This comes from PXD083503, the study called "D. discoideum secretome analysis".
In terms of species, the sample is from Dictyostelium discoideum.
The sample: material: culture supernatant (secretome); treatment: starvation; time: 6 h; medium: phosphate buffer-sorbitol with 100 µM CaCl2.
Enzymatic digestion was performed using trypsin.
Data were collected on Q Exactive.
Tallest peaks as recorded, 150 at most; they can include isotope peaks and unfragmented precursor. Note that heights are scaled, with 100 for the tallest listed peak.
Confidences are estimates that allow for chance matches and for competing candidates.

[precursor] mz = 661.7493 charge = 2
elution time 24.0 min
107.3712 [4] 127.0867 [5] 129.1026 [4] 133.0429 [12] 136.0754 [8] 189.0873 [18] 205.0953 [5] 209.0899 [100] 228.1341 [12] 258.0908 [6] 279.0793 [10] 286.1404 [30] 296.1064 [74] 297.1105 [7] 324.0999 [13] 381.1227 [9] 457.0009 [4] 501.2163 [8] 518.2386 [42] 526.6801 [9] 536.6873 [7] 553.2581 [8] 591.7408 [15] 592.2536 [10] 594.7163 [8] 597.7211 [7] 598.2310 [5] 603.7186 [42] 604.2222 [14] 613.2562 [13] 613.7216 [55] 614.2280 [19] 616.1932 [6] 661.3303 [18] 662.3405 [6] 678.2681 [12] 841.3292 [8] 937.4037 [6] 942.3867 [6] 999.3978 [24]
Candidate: C[Carbamidomethyl]YGTYC[Carbamidomethyl]PC[Carbamidomethyl]NK (99%)
PTMs: carbamidomethylation on C1, carbamidomethylation on C6 and carbamidomethylation on C8
Theoretical neutral mass: 1321.4890 Da
Precursor mass error: -3.7 ppm
Share of listed intensity explained: 34%
Bond coverage: 5 of 9
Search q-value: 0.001
From protein: Uncharacterized protein DDB_G0284671 (DDB_G0284671, Q54PA8)
Stretches of unproven order: C1-Y2, P7-K10
Peak assignments: a2+ = 296.1064, y4+ = 518.2386, y8+ = 999.3978, b2+ = 324.0999, a1+ = 133.0429, y5+ = 678.2681, b3+ = 381.1227, y6+ = 841.3292, y4-NH3+ = 501.2163, imm(Y) = 136.0754, a2+ isotope = 297.1105, y7+ = 942.3867, y1-H2O+ = 129.1026